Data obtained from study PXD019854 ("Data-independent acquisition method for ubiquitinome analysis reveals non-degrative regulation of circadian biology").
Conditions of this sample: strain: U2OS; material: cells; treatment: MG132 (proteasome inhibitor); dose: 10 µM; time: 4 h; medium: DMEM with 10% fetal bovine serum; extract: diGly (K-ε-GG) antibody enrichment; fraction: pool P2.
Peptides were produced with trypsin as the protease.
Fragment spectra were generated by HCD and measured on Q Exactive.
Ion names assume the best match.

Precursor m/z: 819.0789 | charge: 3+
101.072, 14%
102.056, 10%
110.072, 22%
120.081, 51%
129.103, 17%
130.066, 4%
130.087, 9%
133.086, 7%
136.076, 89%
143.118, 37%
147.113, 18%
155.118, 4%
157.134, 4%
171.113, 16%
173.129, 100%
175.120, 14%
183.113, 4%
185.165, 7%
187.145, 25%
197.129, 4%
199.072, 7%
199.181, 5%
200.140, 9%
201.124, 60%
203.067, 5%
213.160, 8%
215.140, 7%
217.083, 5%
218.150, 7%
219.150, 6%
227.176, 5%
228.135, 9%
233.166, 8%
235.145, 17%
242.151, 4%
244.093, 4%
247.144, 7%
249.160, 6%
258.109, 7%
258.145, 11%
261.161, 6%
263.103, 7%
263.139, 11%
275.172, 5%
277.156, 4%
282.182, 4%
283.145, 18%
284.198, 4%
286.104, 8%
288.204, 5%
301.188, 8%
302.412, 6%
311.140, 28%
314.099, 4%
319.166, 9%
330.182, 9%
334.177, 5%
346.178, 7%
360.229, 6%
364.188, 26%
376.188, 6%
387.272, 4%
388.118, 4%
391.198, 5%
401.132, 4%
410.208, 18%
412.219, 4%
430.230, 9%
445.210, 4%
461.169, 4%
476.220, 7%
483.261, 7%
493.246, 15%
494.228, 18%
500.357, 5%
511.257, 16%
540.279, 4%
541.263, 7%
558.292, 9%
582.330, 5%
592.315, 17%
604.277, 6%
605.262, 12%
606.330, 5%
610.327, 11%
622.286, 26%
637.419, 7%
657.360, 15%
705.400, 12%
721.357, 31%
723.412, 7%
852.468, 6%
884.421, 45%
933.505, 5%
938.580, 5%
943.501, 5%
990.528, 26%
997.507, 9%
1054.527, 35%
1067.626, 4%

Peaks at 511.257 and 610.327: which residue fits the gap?
Observed 99.070, residue mass 99.068, matched to valine (V).

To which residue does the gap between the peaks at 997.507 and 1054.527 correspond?
Taking the difference yields 57.020, in agreement with glycine (G), residue mass 57.021.

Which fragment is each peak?
147.113: y1
218.150: y2
494.228: y4
622.286: y5
721.357: y6
884.421: y7
997.507: y8
1054.527: y9
201.124: b2
364.188: b3
511.257: b4
610.327: b5
723.412: b6
129.103: y1-H2O
130.087: y1-NH3
200.140: y2-H2O
301.188: y3-CH4SO
430.230: y4-CH4SO
476.220: y4-H2O
558.292: y5-CH4SO
604.277: y5-H2O
605.262: y5-NH3
657.360: y6-CH4SO
933.505: y8-CH4SO
990.528: y9-CH4SO
183.113: b2-H2O
346.178: b3-H2O
493.246: b4-H2O
592.315: b5-H2O
705.400: b6-H2O
852.468: b7-H2O
173.129: a2
483.261: a4
582.330: a5
143.118: internal-IG-CO
171.113: internal-IG
185.165: internal-VL-CO
199.072: internal-SE-H2O
203.067: internal-DS
213.160: internal-VL
217.083: internal-SE
219.150: internal-FV-CO
228.135: internal-VQ
233.166: internal-LF-CO
235.145: internal-VY-CO
247.144: internal-FV
249.160: internal-IY-CO
258.109: internal-QE
258.145: internal-SIG
261.161: internal-LF
263.103: internal-FD
263.139: internal-VY
277.156: internal-IY
283.145: internal-YF-CO
284.198: internal-IGI
311.140: internal-YF
334.177: internal-GIY
360.229: internal-FVL
376.188: internal-LFD
391.198: internal-YVQ
410.208: internal-VYF
101.072: imm. Q
102.056: imm. E
120.081: imm. F
136.076: imm. Y

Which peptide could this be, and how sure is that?
TVYFVLFDSESIGIYVQEM[Oxidation]AK
Estimated probability: 0.99
Not ruled out: none close